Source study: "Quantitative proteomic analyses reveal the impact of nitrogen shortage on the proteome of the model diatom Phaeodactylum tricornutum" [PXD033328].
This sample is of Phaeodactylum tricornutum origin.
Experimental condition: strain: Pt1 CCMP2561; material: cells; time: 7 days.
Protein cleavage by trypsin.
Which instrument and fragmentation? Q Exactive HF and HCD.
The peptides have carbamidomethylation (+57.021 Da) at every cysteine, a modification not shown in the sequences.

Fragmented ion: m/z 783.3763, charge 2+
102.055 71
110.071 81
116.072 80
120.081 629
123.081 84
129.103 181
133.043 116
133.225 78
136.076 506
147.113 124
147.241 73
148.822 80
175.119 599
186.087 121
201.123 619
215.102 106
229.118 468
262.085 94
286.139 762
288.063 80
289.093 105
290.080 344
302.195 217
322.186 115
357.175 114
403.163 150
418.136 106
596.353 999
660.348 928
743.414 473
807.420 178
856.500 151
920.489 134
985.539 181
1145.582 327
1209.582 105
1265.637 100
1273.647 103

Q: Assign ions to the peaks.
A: 175.119 is y1; 660.348 is y5; 807.420 is y6; 920.489 is y7; 1209.582 is y9; 229.118 is b2; 286.139 is b3; 357.175 is b4; 596.353 is y5-CH4SO; 856.500 is y7-CH4SO; 985.539 is y8-CH4SO; 1145.582 is y9-CH4SO; 201.123 is a2; 262.085 is int CE-CO; 290.080 is int CE; 403.163 is int CEL; 418.136 is int GACE; 102.055 is imm(E); 120.081 is imm(F); 133.043 is imm(C(cam))

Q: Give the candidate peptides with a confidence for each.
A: DLGACELFPQM(+15.99)LR [almost certain]